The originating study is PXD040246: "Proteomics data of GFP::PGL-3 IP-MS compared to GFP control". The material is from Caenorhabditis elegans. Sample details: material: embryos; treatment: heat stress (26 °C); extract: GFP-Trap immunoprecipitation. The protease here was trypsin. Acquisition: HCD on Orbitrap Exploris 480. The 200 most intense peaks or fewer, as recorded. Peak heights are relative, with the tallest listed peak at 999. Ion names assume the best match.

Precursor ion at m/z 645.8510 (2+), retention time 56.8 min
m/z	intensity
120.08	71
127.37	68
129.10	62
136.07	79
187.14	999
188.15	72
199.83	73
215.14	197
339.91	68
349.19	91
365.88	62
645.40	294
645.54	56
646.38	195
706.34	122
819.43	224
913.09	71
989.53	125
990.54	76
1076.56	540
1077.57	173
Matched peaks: 187.14 [a2]; 1076.56 [y10]; 819.43 [y7]; 215.14 [b2]; 1077.57 [y10 iso1]; 989.53 [y9]; 706.34 [y6]; 349.19 [y3]; 990.54 [y9 iso1]; 188.15 [a2 iso1]; 129.10 [y1-H2O]
Best match: TLSGILDEIAMK (0.90)
Mods: none; Molecular formula: C56H99N13O19S; Calculated monoisotopic mass: 1289.6901 Da; Error: -2.0 ppm; Explained intensity: 72%; Bonds covered: 5 of 11; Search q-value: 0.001; From protein: Phosphoinositide 3-kinase adapter subunit (aap-1, G5EDP9); Measured neutral mass: 1289.687 Da